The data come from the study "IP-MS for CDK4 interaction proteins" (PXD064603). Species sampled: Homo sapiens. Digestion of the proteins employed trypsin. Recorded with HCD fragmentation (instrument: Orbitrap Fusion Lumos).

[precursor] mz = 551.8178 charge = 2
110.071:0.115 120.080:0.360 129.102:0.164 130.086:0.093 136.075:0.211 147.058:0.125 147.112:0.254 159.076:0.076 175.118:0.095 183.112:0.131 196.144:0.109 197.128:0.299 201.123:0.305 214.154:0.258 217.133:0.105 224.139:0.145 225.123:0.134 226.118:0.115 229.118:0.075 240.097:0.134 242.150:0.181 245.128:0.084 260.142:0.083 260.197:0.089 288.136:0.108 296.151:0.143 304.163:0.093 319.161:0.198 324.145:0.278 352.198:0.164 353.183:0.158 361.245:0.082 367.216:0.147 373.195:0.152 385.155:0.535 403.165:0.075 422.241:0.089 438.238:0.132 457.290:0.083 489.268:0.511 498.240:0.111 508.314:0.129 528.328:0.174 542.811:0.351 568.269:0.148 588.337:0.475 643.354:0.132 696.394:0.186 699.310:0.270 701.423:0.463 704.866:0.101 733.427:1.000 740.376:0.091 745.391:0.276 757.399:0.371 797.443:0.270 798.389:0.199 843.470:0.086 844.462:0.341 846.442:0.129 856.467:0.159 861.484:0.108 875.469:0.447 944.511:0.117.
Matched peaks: 147.112 (y(1) +K), 260.197 (y(2) +L), 361.245 (y(3) +T), 508.314 (y(4) +F), 733.427 (y(6) +PQ), 367.216 (y(6)++), 861.484 (y(7) +Q), 242.150 (b(2) +QL), 129.102 (y(1)-H2O), 130.086 (y(1)-NH3), 843.470 (y(7)-H2O), 844.462 (y(7)-NH3), 422.241 (y(7)-H2O++), 224.139 (b(2)-H2O), 225.123 (b(2)-NH3), 352.198 (b(3)-H2O), 353.183 (b(3)-NH3), 214.154 (a(2)), 542.811 (prec-H2O++), 120.080 (imm F)
Suggested sequence: QLQPQFTLK
How sure: 0.99
Theoretical neutral mass: 1101.6182 Da
Precursor mass error: +2.5 ppm
Share of listed intensity explained: 34%
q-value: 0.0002
Protein match: Vang-like protein 2 (VANGL2, Q9ULK5)
Position in protein: 241-249
Taxon: Homo sapiens
Measured neutral mass: 1101.621 Da
Residues whose order the peaks leave open: Q1-L2, P4-Q5